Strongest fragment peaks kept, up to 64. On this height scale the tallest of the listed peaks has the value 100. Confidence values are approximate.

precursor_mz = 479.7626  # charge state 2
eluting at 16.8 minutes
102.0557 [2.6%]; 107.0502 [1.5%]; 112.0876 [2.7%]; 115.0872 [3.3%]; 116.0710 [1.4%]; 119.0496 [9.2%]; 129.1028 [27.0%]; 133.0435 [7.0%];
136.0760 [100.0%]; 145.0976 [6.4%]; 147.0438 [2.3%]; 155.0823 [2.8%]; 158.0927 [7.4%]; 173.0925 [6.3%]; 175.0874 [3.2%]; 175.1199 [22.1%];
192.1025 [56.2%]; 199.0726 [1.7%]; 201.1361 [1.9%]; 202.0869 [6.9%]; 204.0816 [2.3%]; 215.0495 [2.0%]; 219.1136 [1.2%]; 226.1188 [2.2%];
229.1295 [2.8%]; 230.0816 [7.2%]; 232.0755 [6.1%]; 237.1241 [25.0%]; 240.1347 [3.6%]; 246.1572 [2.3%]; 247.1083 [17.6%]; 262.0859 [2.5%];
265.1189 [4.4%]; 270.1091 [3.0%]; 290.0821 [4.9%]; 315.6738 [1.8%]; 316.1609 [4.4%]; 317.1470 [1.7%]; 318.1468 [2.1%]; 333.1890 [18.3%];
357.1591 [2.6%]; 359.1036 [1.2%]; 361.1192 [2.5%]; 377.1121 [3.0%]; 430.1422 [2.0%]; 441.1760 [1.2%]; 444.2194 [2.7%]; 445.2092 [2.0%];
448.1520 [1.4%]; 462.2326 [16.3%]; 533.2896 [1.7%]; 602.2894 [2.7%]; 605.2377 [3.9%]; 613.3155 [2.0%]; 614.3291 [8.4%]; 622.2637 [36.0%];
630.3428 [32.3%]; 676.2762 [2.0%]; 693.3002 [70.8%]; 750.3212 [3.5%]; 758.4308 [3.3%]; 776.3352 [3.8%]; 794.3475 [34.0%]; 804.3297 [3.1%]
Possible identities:
1. AEKPMQVR [90%]
Modified residues: none
Molecular formula: C40H71N13O12S
Calculated mass: 957.5066 Da
Mass error: +4.2 ppm
Matched intensity: 13%
Bond coverage: 4 of 7
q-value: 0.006
Source protein: Protein-glutamate methylesterase/protein-glutamine glutaminase (cheB, A0AA87NU91)
Precursor neutral mass: 957.511 Da
Order not shown by the fragments: A1-E2, M5-V7
Peak assignments:
102.0557 [2.6%] (imm E); 107.0502 [1.5%] (?); 112.0876 [2.7%] (imm R-NH3); 115.0872 [3.3%] (?); 116.0710 [1.4%] (?); 119.0496 [9.2%] (?); 129.1028 [27.0%] (?); 133.0435 [7.0%] (?);
136.0760 [100.0%] (?); 145.0976 [6.4%] (?); 147.0438 [2.3%] (?); 155.0823 [2.8%] (?); 158.0927 [7.4%] (y1-NH3); 173.0925 [6.3%] (a2); 175.0874 [3.2%] (?); 175.1199 [22.1%] (y1);
192.1025 [56.2%] (?); 199.0726 [1.7%] (?); 201.1361 [1.9%] (?); 202.0869 [6.9%] (?); 204.0816 [2.3%] (?); 215.0495 [2.0%] (?); 219.1136 [1.2%] (?); 226.1188 [2.2%] (?);
229.1295 [2.8%] (?); 230.0816 [7.2%] (?); 232.0755 [6.1%] (?); 237.1241 [25.0%] (?); 240.1347 [3.6%] (?); 246.1572 [2.3%] (?); 247.1083 [17.6%] (?); 262.0859 [2.5%] (?);
265.1189 [4.4%] (?); 270.1091 [3.0%] (?); 290.0821 [4.9%] (?); 315.6738 [1.8%] (y5 2+); 316.1609 [4.4%] (?); 317.1470 [1.7%] (?); 318.1468 [2.1%] (?); 333.1890 [18.3%] (?);
357.1591 [2.6%] (?); 359.1036 [1.2%] (?); 361.1192 [2.5%] (?); 377.1121 [3.0%] (?); 430.1422 [2.0%] (?); 441.1760 [1.2%] (?); 444.2194 [2.7%] (?); 445.2092 [2.0%] (?);
448.1520 [1.4%] (?); 462.2326 [16.3%] (?); 533.2896 [1.7%] (y4); 602.2894 [2.7%] (?); 605.2377 [3.9%] (?); 613.3155 [2.0%] (y5-NH3); 614.3291 [8.4%] (?); 622.2637 [36.0%] (?);
630.3428 [32.3%] (y5); 676.2762 [2.0%] (?); 693.3002 [70.8%] (?); 750.3212 [3.5%] (?); 758.4308 [3.3%] (y6); 776.3352 [3.8%] (?); 794.3475 [34.0%] (?); 804.3297 [3.1%] (?)
Apparently also in the isolation window: YTAC(+57.02)ESAR/2 at m/z 479.21, with 246.1572 is y2, 265.1189 is b2, 333.1890 is y3, 462.2326 is y4, 622.2637 is y5, 693.3002 is y6, 794.3475 is y7

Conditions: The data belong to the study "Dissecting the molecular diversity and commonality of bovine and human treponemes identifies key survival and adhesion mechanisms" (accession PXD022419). Sample details: organism: Treponema sp. T19; material: cell pellet. Protein digestion was performed with trypsin. Instrument = Q Exactive.